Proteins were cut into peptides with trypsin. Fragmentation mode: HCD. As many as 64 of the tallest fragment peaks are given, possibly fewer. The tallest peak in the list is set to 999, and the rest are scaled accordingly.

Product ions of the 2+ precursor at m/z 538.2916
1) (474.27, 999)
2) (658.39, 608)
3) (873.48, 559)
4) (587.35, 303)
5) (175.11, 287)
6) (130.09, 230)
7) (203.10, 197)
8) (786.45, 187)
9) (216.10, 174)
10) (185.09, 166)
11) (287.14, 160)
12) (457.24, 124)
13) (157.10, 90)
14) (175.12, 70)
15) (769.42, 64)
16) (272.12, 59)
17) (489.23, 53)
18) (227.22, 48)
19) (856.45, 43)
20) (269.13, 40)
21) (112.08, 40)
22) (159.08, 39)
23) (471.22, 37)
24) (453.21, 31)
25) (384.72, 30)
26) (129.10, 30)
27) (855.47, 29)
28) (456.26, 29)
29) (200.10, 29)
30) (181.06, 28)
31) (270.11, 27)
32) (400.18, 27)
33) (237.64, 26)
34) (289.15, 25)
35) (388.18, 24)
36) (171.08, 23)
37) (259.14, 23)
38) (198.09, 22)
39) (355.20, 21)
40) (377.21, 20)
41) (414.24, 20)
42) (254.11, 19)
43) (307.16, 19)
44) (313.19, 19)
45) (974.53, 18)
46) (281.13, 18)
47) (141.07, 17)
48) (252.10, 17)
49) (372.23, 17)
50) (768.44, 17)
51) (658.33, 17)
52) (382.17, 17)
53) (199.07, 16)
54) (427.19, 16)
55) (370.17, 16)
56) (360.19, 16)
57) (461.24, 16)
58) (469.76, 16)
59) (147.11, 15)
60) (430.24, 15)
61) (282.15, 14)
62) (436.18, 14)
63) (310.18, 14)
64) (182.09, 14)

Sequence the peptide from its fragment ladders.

Precursor neutral mass is 1074.569 Da (m/z 538.2916, charge state 2+).

y ions: C-terminus first, starting mass water plus a proton (19.018):
y1 175.12: +156.10 = R
y3 377.21: +202.09 = possibly A + M, or C + V, or T + T
y4 474.27: +97.06 = P
y5 587.35: +113.08 = L/I
y6 658.39: +71.04 = A
y7 786.45: +128.06 = Q
y8 873.48: +87.03 = S
y9 974.53: +101.05 = T
Step from the last y ion to MH+: 101.05 = T

b series read N-terminus first; origin at a proton (1.007):
b2 203.10: +202.09 = possibly A + M, or C + V, or T + T
b 489.23: +286.13 = unidentified residues

Putting the steps together: TTSQALP(202.09 Da)R. This is not a full sequence. I and L are not distinguished.

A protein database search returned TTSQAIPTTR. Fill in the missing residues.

Gap 202.09 -> TT (202.095)
Peptide mass: 1074.567 Da (calculated).

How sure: almost certain, 99%
Assigned peaks:
175.11,a2
175.12,y1
185.09,b2-H2O
198.09,int SQ-H2O
200.10,int QA
203.10,b2
216.10,int SQ
259.14,y2-NH3
269.13,int SQA-H2O
272.12,b3-H2O
287.14,int SQA
313.19,int QAI
360.19,y3-NH3
377.21,y3
384.72,y7-H2O^2
388.18,int TSQA
400.18,b4-H2O
456.26,y4-H2O
457.24,y4-NH3
471.22,b5-H2O
474.27,y4
489.23,b5
587.35,y5
658.39,y6
768.44,y7-H2O
769.42,y7-NH3
786.45,y7
855.47,y8-H2O
856.45,y8-NH3
873.48,y8
974.53,y9